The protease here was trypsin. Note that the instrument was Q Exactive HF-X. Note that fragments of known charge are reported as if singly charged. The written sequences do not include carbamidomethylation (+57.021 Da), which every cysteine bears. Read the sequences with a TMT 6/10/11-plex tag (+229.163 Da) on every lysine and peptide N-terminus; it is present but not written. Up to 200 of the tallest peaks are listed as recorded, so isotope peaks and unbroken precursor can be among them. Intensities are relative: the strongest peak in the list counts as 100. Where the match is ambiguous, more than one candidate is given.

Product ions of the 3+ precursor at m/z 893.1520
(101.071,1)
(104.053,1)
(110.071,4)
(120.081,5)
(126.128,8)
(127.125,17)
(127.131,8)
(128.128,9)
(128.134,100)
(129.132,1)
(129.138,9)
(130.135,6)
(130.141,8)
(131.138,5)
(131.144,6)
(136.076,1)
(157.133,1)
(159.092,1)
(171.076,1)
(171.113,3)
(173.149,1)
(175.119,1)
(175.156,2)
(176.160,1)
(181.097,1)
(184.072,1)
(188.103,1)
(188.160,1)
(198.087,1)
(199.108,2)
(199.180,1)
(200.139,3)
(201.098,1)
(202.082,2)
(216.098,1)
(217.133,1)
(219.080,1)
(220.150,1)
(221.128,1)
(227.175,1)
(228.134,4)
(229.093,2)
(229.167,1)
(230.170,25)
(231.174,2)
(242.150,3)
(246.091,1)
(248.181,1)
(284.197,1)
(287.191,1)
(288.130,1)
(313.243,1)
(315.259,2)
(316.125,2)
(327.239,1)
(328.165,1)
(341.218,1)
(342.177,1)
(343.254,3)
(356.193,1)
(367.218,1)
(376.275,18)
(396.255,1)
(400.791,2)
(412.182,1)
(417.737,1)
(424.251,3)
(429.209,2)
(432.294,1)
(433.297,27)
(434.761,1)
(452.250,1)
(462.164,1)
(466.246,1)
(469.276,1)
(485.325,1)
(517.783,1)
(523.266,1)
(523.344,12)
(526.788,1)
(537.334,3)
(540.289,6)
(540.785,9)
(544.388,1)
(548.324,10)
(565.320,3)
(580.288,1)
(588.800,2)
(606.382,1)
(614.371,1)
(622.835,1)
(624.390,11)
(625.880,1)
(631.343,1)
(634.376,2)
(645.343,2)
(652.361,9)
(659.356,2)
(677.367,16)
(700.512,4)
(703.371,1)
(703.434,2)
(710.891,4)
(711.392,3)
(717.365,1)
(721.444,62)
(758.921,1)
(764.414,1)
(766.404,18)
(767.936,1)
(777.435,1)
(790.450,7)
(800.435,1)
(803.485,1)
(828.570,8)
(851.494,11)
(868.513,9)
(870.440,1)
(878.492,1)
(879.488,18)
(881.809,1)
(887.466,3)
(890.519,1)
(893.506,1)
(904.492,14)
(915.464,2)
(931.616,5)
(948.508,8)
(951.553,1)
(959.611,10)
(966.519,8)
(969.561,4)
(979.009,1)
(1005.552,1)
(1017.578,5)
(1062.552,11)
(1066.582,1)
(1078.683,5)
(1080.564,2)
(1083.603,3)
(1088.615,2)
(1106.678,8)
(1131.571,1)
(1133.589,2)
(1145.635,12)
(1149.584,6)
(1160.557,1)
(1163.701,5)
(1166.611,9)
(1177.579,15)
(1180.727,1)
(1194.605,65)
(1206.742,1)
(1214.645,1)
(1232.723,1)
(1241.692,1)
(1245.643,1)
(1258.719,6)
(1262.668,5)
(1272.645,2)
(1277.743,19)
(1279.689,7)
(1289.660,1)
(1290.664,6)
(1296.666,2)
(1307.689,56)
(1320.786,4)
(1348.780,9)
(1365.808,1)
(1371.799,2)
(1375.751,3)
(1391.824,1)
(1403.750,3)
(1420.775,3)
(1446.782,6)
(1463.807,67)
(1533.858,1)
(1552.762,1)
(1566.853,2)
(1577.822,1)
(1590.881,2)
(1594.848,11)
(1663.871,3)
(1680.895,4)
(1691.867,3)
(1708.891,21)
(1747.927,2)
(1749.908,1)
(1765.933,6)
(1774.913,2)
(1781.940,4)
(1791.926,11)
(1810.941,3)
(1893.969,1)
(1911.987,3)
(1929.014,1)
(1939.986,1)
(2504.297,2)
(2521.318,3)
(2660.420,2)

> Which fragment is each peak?
m/z 376.275: y1 +K
m/z 523.344: y2 +F
m/z 624.390: y3 +T
m/z 721.444: y4 +P
m/z 868.513: y5 +F
m/z 434.761: y5 2+
m/z 969.561: y6 +T
m/z 1083.603: y7 +N
m/z 1214.645: y8 +M
m/z 343.254: b1 +L
m/z 700.512: b2 +K
m/z 828.570: b3 +Q
m/z 959.611: b4 +M
m/z 1106.678: b5 +F
m/z 1163.701: b6 +G
m/z 1277.743: b7 +N
m/z 1348.780: b8 +A
m/z 1463.807: b9 +D
m/z 1594.848: b10 +M
m/z 1708.891: b11 +N
m/z 979.009: b13 2+ +TF
m/z 606.382: y3-H2O
m/z 703.434: y4-H2O
m/z 851.494: y5-NH3
m/z 951.553: y6-H2O
m/z 1066.582: y7-NH3
m/z 1446.782: b9-NH3
m/z 1577.822: b10-NH3
m/z 1691.867: b11-NH3
m/z 1791.926: b12-H2O
m/z 1939.986: b13-NH3
m/z 315.259: a1
m/z 931.616: a4
m/z 1078.683: a5
m/z 1320.786: a8
m/z 1566.853: a10
m/z 1680.895: a11
m/z 462.164: internal DMNT
m/z 101.071: Q immonium
m/z 104.053: M immonium
m/z 120.081: F immonium
m/z 230.170: tag ion
m/z 126.128: tag reporter
m/z 127.125: tag reporter
m/z 127.131: tag reporter
m/z 128.128: tag reporter
m/z 128.134: tag reporter
m/z 129.132: tag reporter
m/z 129.138: tag reporter
m/z 130.135: tag reporter
m/z 130.141: tag reporter
m/z 131.138: tag reporter
m/z 131.144: tag reporter
m/z 231.174: tag ion isotope

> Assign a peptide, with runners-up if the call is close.
LKQMFGNADMNTFPTFK [firm]

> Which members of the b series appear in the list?
b1, b2, b3, b4, b5, b6, b7, b8, b9, b10, b11 and b13.

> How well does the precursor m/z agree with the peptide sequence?
The deviation from the calculated m/z of 893.1532 is -1.3 ppm.

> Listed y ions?
y1, y2, y3, y4, y5, y6, y7 and y8.